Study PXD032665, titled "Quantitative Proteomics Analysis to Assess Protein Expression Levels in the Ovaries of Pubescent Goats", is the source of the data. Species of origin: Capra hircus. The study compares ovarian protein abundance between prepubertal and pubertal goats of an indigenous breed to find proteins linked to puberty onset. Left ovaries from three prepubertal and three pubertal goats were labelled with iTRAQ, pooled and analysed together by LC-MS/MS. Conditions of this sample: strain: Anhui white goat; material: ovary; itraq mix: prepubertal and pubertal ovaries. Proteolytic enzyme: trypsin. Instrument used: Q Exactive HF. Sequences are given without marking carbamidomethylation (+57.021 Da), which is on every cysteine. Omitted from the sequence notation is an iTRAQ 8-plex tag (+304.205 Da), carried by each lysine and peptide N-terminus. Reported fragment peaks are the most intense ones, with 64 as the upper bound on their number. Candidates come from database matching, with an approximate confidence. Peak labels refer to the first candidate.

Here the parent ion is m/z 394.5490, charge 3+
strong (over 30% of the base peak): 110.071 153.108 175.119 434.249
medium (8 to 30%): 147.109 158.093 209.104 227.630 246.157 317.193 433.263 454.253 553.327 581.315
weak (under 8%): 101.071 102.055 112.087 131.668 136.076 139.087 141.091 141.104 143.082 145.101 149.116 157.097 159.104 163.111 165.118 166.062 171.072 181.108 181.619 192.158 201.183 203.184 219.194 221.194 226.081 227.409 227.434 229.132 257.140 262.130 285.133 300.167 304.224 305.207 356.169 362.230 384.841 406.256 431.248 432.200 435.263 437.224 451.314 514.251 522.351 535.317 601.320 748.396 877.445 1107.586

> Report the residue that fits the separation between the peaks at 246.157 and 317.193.
Subtraction gives 71.036, which matches the residue mass of alanine (A) (71.037).

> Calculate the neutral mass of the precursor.
Neutral mass: 1180.625 Da; formula: (m/z − 1.00728) × 3.

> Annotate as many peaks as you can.
175.119 y1 +R | 246.157 y2 +A | 317.193 y3 +A | 454.253 y4 +H | 227.630 y4++ | 601.320 y5 +F | 748.396 y6 +F | 434.249 b1 +E | 158.093 y1-NH3 | 229.132 y2-NH3 | 300.167 y3-NH3 | 437.224 y4-NH3 | 406.256 a1 | 553.327 a2 | 143.082 internal-AA | 181.108 internal-HA-CO | 209.104 internal-HA | 257.140 internal-FH-CO | 285.133 internal-FH | 356.169 internal-FHA | 432.200 internal-FFH | 102.055 imm E | 110.071 imm H | 112.087 imm R-NH3

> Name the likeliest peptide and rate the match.
* EFFHAAR (prob. 0.99)

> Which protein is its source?
GPI ethanolamine phosphate transferase 1 (PIGN, A0A8C2PD61), residues 184 to 190.

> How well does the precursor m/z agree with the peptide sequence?
A theoretical m/z of 394.5505 puts the error at -3.7 ppm.